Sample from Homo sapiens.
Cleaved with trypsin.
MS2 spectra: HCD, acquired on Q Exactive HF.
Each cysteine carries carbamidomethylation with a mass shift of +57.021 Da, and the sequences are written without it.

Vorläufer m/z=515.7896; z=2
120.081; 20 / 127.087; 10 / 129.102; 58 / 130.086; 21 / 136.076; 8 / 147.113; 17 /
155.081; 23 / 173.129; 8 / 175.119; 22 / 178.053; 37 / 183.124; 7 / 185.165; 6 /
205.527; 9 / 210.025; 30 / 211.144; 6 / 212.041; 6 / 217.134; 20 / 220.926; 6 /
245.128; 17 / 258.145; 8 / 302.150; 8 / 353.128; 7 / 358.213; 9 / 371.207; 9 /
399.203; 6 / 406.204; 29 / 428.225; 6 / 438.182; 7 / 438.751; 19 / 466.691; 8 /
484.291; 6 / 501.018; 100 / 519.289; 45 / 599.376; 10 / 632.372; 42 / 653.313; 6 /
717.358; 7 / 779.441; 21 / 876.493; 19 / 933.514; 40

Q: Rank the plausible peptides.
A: PGPFLLSGSR (99%)

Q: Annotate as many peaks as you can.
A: 120.08 = immonium F, 127.09 = a2, 155.08 = b2, 175.12 = y1, 217.13 = internal PF-CO, 245.13 = internal PF, 258.15 = internal LSG, 302.15 = internal GPF, 358.21 = internal PFL, 371.21 = a4, 399.20 = b4, 406.20 = y4, 438.75 = y8++, 519.29 = y5, 632.37 = y6, 779.44 = y7, 876.49 = y8, 933.51 = y9